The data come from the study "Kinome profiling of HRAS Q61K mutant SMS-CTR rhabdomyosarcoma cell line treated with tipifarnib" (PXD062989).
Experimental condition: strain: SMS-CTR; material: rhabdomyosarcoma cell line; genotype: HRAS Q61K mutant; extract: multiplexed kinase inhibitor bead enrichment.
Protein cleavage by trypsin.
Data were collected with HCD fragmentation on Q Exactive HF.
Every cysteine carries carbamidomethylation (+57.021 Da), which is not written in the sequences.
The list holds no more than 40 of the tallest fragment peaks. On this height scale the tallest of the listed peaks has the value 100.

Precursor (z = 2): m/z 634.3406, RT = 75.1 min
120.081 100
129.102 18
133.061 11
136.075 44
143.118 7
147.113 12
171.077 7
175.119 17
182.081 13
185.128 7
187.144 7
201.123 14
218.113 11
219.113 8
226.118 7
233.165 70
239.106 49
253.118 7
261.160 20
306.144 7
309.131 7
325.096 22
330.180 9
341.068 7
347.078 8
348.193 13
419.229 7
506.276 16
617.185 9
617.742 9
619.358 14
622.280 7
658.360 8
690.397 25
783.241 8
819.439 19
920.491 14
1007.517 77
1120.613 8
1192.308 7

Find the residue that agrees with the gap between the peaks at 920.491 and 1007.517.
The residue matching the gap of 87.026 is serine (S), residue mass 87.032.

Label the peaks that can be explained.
175.119 [y1 +R], 506.276 [y4 +SIM], 619.358 [y5 +I], 690.397 [y6 +A], 819.439 [y7 +E], 920.491 [y8 +T], 1007.517 [y9 +S], 1120.613 [y10 +L], 261.160 [b2 +FL], 348.193 [b3 +S], 330.180 [b3-H2O], 233.165 [a2], 185.128 [internal AI], 201.123 [internal LS], 120.081 [immonium F]

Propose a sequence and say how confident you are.
FLSTEAISIMR, 99%